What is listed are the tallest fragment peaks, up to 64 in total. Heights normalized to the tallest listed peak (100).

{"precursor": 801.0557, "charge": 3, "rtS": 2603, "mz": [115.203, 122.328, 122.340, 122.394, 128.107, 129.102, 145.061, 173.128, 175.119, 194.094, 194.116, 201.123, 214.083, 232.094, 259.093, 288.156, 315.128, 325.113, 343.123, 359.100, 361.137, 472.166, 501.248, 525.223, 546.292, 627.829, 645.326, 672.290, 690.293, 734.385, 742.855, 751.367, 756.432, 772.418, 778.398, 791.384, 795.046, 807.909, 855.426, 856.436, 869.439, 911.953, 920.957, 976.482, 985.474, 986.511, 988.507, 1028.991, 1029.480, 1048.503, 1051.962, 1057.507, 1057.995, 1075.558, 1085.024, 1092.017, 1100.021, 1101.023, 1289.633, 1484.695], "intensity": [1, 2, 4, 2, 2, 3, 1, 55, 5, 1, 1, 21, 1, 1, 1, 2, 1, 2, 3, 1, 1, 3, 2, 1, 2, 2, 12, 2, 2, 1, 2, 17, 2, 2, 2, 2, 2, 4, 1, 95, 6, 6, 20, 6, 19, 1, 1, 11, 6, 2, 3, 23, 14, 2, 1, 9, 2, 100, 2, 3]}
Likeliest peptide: TVSGSEEPLPDTYRPPEELER (almost certain)
Modified residues: none
Precursor mass error: +0.3 ppm
Protein: Opalin (Opalin, Q7M750)
Protein positions: 109-129
Order not fixed by the main ion series: T1-V2, P10-D11, T12-R14, P15-E17, E18-E20
Matched peaks: 145.061 -> int SG, 173.128 -> a2, 175.119 -> y1, 201.123 -> b2, 214.083 -> int SGS-H2O, 232.094 -> int SGS, 259.093 -> int EE, 288.156 -> b3, 361.137 -> int SGSE, 546.292 -> y4, 645.326 -> y10++, 672.290 -> b7-H2O, 690.293 -> b7, 742.855 -> y12-NH3++, 751.367 -> y12++, 795.046 -> precursor-H2O+++, 807.909 -> y13++, 856.436 -> y14++, 869.439 -> y7, 911.953 -> y15-H2O++, 920.957 -> y15++, 976.482 -> y16-H2O++, 985.474 -> y16++, 1028.991 -> y17++, 1048.503 -> y18-H2O++, 1057.507 -> y18++, 1092.017 -> y19-H2O++, 1101.023 -> y19++, 1289.633 -> y10, 1484.695 -> y12-NH3

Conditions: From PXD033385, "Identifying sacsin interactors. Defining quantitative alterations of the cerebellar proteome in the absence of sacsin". The study's record names Homo sapiens and Mus musculus. The digesting enzyme was trypsin. Ions fragmented via HCD.